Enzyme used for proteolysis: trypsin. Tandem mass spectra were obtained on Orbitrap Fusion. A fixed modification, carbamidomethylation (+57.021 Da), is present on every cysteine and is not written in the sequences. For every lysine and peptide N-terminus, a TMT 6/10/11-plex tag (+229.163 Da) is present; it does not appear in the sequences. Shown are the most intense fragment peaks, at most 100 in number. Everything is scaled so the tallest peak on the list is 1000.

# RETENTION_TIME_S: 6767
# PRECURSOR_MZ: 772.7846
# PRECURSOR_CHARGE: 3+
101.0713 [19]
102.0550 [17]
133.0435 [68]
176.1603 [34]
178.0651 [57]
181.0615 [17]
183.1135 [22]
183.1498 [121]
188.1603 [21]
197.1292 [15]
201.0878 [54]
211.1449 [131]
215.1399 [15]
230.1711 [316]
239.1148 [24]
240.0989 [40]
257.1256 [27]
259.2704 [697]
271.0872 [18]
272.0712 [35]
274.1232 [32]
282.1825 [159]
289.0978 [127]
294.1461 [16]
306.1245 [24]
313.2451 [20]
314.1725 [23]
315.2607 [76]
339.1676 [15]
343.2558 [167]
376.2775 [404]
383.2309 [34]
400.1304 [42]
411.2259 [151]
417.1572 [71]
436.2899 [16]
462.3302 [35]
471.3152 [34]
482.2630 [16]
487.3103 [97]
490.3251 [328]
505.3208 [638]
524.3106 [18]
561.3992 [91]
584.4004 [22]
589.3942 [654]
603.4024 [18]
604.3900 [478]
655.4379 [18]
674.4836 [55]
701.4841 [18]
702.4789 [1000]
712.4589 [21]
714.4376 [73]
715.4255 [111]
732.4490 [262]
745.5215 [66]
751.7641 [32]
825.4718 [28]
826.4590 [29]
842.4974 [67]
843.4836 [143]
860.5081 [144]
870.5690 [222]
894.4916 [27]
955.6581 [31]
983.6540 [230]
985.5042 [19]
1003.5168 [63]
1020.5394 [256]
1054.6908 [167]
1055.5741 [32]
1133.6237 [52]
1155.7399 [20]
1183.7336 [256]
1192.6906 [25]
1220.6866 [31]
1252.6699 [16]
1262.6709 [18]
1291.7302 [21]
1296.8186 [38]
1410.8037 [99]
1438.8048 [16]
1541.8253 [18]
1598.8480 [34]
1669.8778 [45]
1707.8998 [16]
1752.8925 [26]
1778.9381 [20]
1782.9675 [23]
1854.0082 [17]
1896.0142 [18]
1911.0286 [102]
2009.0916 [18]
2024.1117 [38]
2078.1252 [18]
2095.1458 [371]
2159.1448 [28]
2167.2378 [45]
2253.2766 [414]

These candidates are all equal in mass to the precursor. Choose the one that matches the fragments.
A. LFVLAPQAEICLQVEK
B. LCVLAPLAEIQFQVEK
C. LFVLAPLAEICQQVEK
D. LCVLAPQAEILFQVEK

C, LFVLAPLAEICQQVEK. How many b and y ions match? 9 for A, 6 for B, 17 for C and 6 for D.

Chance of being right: 0.99
Assignments:
y1 376.2775
y2 505.3208
y3 604.3900
y4 732.4490
y5 860.5081
y6 1020.5394
y7 1133.6237
y8 1262.6709
b1 343.2558
b2 490.3251
b3 589.3942
b4 702.4789
b6 870.5690
b7 983.6540
b8 1054.6908
b9 1183.7336
b10 1296.8186
y2-H2O 487.3103
y4-H2O 714.4376
y4-NH3 715.4255
y5-H2O 842.4974
y5-NH3 843.4836
y6-NH3 1003.5168
a1 315.2607
a2 462.3302
a3 561.3992
a4 674.4836
a7 955.6581
a9 1155.7399
internal PL-CO 183.1498
internal AE 201.0878
internal PL 211.1449
internal QQ 257.1256
internal IC 274.1232
internal LAP 282.1825
internal CQ 289.0978
internal LAE 314.1725
internal PLAE 411.2259
internal CQQ 417.1572
internal PLAEI 524.3106
immonium Q 101.0713
immonium E 102.0550
immonium C(cam) 133.0435
cleaved tag 230.1711